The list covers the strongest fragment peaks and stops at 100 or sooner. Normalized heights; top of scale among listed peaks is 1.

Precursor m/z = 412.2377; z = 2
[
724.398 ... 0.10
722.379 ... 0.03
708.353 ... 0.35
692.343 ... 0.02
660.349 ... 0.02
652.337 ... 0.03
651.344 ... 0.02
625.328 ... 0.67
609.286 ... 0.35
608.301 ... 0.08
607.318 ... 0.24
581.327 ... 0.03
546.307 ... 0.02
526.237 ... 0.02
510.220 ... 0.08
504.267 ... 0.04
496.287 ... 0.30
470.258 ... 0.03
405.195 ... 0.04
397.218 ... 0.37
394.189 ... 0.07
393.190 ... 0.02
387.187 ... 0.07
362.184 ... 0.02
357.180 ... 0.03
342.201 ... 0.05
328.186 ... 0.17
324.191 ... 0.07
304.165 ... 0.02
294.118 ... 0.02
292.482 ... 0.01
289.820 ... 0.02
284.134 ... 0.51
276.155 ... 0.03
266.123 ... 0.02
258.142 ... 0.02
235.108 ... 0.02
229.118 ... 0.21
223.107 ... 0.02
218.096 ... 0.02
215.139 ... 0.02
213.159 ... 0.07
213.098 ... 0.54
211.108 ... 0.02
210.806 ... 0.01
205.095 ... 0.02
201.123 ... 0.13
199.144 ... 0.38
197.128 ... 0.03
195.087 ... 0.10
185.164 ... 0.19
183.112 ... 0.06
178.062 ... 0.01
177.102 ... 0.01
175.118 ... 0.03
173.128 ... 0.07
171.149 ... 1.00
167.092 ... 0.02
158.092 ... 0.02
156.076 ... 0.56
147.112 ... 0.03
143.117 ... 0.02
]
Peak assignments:
ion	m/z
a2	171.149
y6	625.328
y1	156.076
y2	213.098
y3	284.134
b2	199.144
y4	397.218
y5	496.287
y6-H2O	607.318
internal-VE	229.118
internal-VL-CO	185.164
b3	328.186
internal-VE-CO	201.123
y7	724.398
y2-H2O	195.087
internal-VL	213.159
internal-EVL-H2O	324.191
internal-EVL	342.201
internal-VE-H2O	211.108
y3-H2O	266.123
y6-H2O 2+	304.165
Rank 1: VVEVLAGH [99%]
Chemical formula: C37H62N10O11
Monoisotopic mass: 822.4600 Da
Explained intensity: 75%
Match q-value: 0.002
Source protein: Fatty acid synthase (FASN, P49327)
Position in protein: 1242-1249
Taxon: Homo sapiens
Neutral mass: 822.461 Da
Specificity: one end was not made by the enzyme

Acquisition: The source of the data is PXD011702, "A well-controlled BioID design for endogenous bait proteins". The sample was sourced from Homo sapiens. Sample details: strain: HCT116; material: cells; treatment: doxorubicin and biotin; dose: doxorubicin 1 µM; biotin 50 µM; time: 24 h; medium: McCoy's 5A with dialyzed FBS; extract: streptavidin enrichment of biotinylated proteins. The protease here was trypsin. Analysis was carried out on Q Exactive. The software merged each recognised isotope cluster into one peak at charge 1.